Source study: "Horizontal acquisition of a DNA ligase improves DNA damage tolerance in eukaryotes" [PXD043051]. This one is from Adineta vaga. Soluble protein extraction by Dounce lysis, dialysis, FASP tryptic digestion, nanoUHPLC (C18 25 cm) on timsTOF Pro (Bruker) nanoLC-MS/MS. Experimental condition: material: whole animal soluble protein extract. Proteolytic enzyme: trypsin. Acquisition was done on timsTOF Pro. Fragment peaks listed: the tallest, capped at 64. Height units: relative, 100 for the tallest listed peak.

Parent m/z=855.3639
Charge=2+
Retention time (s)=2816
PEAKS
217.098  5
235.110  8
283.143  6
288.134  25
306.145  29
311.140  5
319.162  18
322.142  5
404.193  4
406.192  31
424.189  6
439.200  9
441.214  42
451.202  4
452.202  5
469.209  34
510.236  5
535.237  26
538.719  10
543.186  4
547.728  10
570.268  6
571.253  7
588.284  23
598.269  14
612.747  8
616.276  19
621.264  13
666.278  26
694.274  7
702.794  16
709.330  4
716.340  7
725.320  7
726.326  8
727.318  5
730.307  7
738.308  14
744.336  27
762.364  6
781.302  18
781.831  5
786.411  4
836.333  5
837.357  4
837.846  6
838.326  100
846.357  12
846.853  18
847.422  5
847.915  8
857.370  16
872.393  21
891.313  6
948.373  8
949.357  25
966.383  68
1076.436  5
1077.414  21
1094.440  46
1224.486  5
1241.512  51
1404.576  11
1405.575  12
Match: FSAYFQQGDMESN(deam)GK, good
Formula: C74H104N18O27S
Mass error: +5.5 ppm
Bonds covered: 12 of 14
Order not fixed by the main ion series: N13-K15
Peak labels: b2-H2O (217.098), b2 (235.110), int. YF-CO (283.143), b3-H2O (288.134), b3 (306.145), int. YF (311.140), y3 (319.162), int. SAY (322.142), int. FQQ (404.193), y4 (406.192), int. YFQ (439.200), a4 (441.214), b4-H2O (451.202), b4 (469.209), int. AYFQ (510.236), y5 (535.237), y10-H2O^2 (538.719), y10^2 (547.728), a5 (588.284), b5-H2O (598.269), y11-NH3^2 (612.747), b5 (616.276), y11^2 (621.264), y6 (666.278), y12-NH3^2 (694.274), y12^2 (702.794), a6 (716.340), b6-H2O (726.326), y13^2 (738.308), b6 (744.336), y7 (781.302), y14^2 (781.831), y8 (838.326), precursor-H2O^2 (846.357), precursor-NH3^2 (846.853), b7 (872.393), y9-H2O (948.373), y9-NH3 (949.357), y9 (966.383), y10-H2O (1076.436), y10-NH3 (1077.414), y10 (1094.440), y11-NH3 (1224.486), y11 (1241.512), y12 (1404.576), y12+i (1405.575)